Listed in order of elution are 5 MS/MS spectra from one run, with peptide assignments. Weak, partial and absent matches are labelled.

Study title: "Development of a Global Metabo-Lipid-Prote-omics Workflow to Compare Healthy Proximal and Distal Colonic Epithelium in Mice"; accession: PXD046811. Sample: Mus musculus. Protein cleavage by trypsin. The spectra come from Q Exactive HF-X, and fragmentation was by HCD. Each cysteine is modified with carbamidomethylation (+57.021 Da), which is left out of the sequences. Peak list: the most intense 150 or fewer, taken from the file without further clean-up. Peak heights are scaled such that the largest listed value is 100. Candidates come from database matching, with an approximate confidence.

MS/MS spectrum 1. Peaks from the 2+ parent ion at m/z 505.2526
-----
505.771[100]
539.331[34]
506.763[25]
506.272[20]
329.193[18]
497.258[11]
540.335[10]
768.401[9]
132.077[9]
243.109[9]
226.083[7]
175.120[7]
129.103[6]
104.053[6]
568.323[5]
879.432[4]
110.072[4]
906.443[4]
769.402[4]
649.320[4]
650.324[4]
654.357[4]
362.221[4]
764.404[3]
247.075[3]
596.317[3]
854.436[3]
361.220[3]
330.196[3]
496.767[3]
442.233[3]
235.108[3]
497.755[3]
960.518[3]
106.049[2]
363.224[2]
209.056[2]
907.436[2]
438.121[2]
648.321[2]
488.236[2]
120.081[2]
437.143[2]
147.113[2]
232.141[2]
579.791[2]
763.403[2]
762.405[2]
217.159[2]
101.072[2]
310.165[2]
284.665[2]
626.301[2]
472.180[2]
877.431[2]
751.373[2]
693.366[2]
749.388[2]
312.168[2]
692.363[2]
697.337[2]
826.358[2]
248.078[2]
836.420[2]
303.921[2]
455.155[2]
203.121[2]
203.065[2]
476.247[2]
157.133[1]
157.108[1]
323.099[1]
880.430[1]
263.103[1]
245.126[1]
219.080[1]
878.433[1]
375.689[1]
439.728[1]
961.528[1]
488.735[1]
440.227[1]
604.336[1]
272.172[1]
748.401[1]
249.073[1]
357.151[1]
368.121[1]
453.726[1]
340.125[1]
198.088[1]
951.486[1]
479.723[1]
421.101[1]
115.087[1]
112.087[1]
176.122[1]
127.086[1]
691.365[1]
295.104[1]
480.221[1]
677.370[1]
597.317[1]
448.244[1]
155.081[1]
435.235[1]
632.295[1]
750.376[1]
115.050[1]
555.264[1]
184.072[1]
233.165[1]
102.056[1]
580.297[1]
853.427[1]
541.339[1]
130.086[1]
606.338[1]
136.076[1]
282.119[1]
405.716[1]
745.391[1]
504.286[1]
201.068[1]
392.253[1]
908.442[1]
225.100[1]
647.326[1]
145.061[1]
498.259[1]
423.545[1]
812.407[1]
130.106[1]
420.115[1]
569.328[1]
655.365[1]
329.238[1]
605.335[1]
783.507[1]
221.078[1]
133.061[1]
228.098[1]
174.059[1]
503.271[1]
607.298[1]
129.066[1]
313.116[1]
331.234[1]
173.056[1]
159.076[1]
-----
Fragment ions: none made
Proposed peptide: no confident match

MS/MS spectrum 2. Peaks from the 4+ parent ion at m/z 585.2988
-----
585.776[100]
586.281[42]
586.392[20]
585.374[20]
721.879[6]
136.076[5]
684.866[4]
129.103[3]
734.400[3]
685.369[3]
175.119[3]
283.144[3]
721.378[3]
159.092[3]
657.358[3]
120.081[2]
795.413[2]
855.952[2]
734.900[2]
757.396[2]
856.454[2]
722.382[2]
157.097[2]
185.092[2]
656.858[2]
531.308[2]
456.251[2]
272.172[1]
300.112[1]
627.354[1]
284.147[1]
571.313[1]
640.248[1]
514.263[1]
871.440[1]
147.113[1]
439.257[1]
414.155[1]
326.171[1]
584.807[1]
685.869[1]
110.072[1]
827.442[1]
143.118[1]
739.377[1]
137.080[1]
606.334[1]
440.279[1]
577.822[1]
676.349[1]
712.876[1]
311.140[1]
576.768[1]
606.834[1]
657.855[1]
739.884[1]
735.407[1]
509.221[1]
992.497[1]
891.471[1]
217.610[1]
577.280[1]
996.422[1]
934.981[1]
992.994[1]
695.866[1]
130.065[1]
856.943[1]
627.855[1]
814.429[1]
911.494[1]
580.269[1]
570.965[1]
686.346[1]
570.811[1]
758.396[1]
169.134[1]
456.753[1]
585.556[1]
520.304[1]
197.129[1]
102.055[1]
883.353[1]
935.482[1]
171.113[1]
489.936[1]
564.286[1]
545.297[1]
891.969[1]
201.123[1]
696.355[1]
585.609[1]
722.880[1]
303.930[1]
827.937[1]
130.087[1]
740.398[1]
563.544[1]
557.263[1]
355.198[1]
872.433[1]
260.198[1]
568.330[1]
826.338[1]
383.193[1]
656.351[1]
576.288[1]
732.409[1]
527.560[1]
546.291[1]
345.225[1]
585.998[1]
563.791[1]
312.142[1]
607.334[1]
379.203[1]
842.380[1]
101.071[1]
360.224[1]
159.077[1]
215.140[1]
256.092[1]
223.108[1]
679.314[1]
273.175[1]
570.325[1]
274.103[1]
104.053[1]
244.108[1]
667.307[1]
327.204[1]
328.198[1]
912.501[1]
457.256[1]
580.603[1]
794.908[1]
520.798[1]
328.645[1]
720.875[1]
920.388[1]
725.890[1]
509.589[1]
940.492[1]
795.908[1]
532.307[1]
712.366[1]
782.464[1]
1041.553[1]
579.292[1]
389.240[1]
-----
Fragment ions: none made
Proposed peptide: no confident match

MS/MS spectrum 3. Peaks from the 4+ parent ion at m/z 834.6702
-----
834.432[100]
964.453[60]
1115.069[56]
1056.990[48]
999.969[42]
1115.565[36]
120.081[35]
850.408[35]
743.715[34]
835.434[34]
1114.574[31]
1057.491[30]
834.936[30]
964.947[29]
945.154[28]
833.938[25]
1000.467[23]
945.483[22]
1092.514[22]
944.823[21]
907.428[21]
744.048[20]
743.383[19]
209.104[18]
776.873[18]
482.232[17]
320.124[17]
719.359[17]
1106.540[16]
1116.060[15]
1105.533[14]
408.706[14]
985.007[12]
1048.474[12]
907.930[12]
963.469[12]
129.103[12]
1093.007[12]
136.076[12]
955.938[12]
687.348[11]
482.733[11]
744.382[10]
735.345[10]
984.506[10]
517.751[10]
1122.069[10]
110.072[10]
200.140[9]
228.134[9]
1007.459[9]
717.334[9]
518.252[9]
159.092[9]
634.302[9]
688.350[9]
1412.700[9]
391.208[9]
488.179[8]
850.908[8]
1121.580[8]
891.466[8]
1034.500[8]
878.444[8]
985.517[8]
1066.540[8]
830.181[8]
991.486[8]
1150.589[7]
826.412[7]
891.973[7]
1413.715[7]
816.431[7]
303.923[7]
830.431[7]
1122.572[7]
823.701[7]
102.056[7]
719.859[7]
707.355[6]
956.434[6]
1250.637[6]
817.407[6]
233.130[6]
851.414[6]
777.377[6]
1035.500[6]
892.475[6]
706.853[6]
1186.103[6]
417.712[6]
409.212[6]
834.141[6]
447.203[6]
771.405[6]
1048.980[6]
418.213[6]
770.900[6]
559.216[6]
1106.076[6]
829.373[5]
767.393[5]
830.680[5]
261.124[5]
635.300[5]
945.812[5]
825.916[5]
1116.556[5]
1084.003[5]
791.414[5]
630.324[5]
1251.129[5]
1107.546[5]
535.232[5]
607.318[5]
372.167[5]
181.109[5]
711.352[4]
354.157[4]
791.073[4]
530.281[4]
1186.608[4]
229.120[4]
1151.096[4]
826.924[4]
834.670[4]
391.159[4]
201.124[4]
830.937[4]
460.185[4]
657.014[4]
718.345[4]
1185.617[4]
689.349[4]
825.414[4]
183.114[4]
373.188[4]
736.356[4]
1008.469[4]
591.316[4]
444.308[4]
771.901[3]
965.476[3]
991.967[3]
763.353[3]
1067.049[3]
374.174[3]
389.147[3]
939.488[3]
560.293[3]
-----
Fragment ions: 591.316 -> y5 | 719.359 -> y7 | 891.466 -> y9 | 1150.589 -> y20++ | 767.393 -> y20+++ | 944.823 -> y25+++ | 201.124 -> b2 | 630.324 -> y6-H2O | 743.383 -> y14-NH3++ | 183.114 -> b2-H2O | 1115.069 -> b19-H2O++ | 830.181 -> p-H2O++++ | 830.431 -> p-NH3++++ | 834.670 -> p++++ | 102.056 -> imm(E) | 110.072 -> imm(H) | 120.081 -> imm(F) | 136.076 -> imm(Y) | 830.680 -> p-NH3++++ M+1 | 830.937 -> p-NH3++++ M+2 | 892.475 -> y9 M+1 | 945.154 -> y25+++ M+1 | 945.483 -> y25+++ M+2 | 945.812 -> y25+++ M+3 | 1115.565 -> b19-H2O++ M+1 | 1116.060 -> b19-H2O++ M+2 | 1116.556 -> b19-H2O++ M+3 | 1151.096 -> y20++ M+1
Proposed peptide: SISESAFSARFRPYHPEQRPTTAAGTSLDR (prob. 25%)
Apparently also in the isolation window: HAYYVTVEAAPYWLQKPQSHLYGPGETAR/4 at m/z 833.92, with 209.104 -> b2 | 372.167 -> b3 | 535.232 -> b4 | 634.302 -> b5 | 687.348 -> y7 | 850.408 -> y8 | 963.469 -> b8 | 1034.500 -> b9 | 1105.533 -> b10 | 1412.700 -> y13

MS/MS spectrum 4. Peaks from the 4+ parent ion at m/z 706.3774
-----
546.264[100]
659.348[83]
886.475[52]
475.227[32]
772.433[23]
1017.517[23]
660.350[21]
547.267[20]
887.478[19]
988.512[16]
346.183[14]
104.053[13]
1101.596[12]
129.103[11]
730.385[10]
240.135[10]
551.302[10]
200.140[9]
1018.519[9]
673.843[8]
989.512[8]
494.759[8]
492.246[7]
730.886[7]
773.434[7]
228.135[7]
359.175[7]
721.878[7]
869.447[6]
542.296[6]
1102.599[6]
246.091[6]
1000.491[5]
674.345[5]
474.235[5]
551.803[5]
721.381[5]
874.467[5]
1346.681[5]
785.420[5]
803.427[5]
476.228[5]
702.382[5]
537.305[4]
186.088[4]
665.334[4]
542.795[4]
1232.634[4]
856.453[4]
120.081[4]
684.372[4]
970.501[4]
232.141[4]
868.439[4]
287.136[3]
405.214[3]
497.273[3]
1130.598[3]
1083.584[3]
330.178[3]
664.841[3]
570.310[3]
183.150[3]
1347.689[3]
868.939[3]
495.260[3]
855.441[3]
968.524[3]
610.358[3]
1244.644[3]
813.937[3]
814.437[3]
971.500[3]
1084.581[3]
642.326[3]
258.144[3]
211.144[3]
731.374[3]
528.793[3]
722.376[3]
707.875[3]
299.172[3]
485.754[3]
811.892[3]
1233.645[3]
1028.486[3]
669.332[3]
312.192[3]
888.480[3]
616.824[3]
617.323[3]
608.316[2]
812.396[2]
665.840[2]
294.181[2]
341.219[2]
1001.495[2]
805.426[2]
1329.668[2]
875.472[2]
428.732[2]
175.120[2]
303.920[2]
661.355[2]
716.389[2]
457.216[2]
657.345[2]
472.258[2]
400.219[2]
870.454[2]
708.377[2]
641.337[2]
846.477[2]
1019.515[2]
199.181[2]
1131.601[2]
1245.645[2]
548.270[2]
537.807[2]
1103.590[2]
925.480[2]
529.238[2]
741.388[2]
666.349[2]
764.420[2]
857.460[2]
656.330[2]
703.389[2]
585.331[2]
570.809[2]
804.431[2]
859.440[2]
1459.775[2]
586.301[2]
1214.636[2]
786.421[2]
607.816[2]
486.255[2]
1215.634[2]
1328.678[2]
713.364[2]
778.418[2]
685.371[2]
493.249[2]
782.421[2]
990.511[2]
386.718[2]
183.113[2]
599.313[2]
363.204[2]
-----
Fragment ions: 175.120 -> y1 | 659.348 -> y5 | 330.178 -> y5++ | 772.433 -> y6 | 386.718 -> y6++ | 988.512 -> y8 | 494.759 -> y8++ | 341.219 -> b3 | 528.793 -> b9++ | 641.337 -> b17+++ | 642.326 -> y5-NH3 | 970.501 -> y8-H2O | 485.754 -> y8-H2O++ | 1232.634 -> y21-H2O++ | 1346.681 -> y23-NH3++ | 1017.517 -> b18-NH3++ | 486.255 -> y8-H2O++ M+1 | 495.260 -> y8++ M+1 | 660.350 -> y5 M+1 | 661.355 -> y5 M+2 | 773.434 -> y6 M+1 | 971.500 -> y8-H2O M+1 | 989.512 -> y8 M+1 | 990.511 -> y8 M+2
Proposed peptide: LVQRLTDTEAQKSQVHSELQDLQR (prob. 80%)
Apparently also in the isolation window: EKFSPLTANLMNLLAENGR/3 at m/z 706.71, with 232.141 -> y2 | 258.144 -> b2 | 346.183 -> y3 | 405.214 -> b3 | 475.227 -> y4 | 492.246 -> b4 | 546.264 -> y5 | 702.382 -> b6 | 803.427 -> b7 | 874.467 -> b8 | 886.475 -> y8 | 1101.596 -> b10 | 1130.598 -> y10 | 1244.644 -> y11

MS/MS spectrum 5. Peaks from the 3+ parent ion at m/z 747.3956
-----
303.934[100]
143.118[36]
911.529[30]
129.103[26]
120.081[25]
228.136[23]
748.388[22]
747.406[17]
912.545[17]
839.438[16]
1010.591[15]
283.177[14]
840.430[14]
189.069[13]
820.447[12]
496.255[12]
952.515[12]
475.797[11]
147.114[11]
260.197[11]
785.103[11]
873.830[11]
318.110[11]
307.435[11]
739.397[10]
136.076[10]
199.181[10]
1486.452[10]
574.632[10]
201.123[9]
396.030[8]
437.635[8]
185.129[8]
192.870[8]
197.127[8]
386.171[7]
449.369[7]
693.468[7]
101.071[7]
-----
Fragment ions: none made
Proposed peptide: unassigned